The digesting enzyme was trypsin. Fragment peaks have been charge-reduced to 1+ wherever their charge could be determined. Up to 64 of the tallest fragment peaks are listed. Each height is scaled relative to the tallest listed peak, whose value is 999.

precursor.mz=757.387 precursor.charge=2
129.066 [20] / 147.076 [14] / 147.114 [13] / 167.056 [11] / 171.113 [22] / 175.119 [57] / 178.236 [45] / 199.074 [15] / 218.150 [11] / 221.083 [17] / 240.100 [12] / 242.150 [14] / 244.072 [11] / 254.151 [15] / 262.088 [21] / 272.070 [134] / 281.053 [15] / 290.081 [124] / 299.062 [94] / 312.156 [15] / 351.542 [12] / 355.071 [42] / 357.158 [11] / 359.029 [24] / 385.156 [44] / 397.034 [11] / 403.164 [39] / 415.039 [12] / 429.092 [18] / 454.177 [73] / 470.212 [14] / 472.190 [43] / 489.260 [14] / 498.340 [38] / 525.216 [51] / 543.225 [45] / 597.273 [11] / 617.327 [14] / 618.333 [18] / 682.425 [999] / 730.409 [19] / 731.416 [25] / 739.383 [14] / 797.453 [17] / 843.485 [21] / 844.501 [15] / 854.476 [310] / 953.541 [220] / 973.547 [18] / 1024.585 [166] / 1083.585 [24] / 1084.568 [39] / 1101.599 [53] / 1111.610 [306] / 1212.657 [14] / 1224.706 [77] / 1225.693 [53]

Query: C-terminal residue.
Arginine, R.

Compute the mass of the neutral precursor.
Result 1512.759 Da; calc: (m/z − 1.00728) × 2.

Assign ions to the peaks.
{"int(AV)": 171.113, "y1": 175.119, "a2": 262.088, "b2-H2O": 272.070, "b2": 290.081, "b3-H2O": 385.156, "b3": 403.164, "b4-H2O": 472.190, "y4": 498.340, "b5-H2O": 543.225, "y6": 682.425, "y7": 797.453, "y8": 854.476, "y9": 953.541, "y10": 1024.585, "y11": 1111.610, "y12": 1224.706}

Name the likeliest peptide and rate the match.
{"EC(cam)LSAVGDPSPLIR": "near certain, 99%"}

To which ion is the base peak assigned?
m/z 682.425 is labelled y6, which refers to the last 6 residues (PSPLIR), charge 1+.

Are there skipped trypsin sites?
No missed sites.

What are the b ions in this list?
b2 and b3.

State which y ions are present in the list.
y1, y4, y6, y7, y8, y9, y10, y11 and y12.